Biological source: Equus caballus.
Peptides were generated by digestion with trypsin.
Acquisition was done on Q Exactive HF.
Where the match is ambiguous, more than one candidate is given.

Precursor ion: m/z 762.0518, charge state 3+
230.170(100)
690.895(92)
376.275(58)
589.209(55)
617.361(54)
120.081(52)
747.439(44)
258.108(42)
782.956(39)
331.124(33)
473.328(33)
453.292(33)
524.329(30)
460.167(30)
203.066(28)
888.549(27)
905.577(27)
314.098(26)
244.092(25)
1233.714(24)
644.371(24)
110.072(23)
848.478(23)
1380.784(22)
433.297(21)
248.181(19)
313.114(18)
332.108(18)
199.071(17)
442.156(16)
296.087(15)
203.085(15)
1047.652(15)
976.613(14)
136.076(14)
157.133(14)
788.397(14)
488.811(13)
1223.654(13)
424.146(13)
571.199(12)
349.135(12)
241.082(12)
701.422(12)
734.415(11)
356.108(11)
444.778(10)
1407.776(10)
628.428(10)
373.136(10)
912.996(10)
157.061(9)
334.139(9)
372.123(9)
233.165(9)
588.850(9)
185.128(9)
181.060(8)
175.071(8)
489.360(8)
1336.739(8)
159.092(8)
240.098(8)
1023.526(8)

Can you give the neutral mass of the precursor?
With 1.00728 as the proton mass, (m/z − 1.00728) × 3 = 2283.134 Da.

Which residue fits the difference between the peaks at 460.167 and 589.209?
Gap: 129.042 | Match: glutamate (E) | Residue mass: 129.043

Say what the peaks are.
- y1+ +K[+229.1629], 376.275
- y5+, 905.577
- y5++, 453.292
- y6+ +A, 976.613
- y6++, 488.811
- y7+ +A, 1047.652
- y7++, 524.329
- y8++ +E, 588.850
- y9+ +G, 1233.714
- y9++, 617.361
- y10+ +F, 1380.784
- y10++, 690.895
- y11++ +I, 747.439
- y12++ +A, 782.956
- y13++ +M, 848.478
- y14++ +E, 912.996
- b3+ +[+42.0106]-SSD, 332.108
- b4+ +Q, 460.167
- b5+ +E, 589.209
- y3-NH3+, 628.428
- y5-NH3+, 888.549
- y5-NH3++, 444.778
- b2-H2O+, 199.071
- b3-H2O+, 314.098
- b4-H2O+, 442.156
- b5-H2O+, 571.199
- int. AI-CO, 157.133
- int. SD-CO, 175.071
- int. AI, 185.128
- int. SD, 203.066
- int. MA, 203.085
- int. QE-H2O, 240.098
- int. DQ, 244.092
- int. QE, 258.108
- int. SDQ-H2O, 313.114
- int. SDQ, 331.124
- int. FGE, 334.139
- int. DQE, 373.136
- Imm-F, 120.081
- Imm-Y, 136.076
- whole tag, 230.170

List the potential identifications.
[+42.0106]-SSDQEMAIFGEAAPYLRK[+229.1629] (99%)

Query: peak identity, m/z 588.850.
The identity of the m/z 588.850 peak is y8++: the last 8 residues (EAAPYLRK), charge 2+.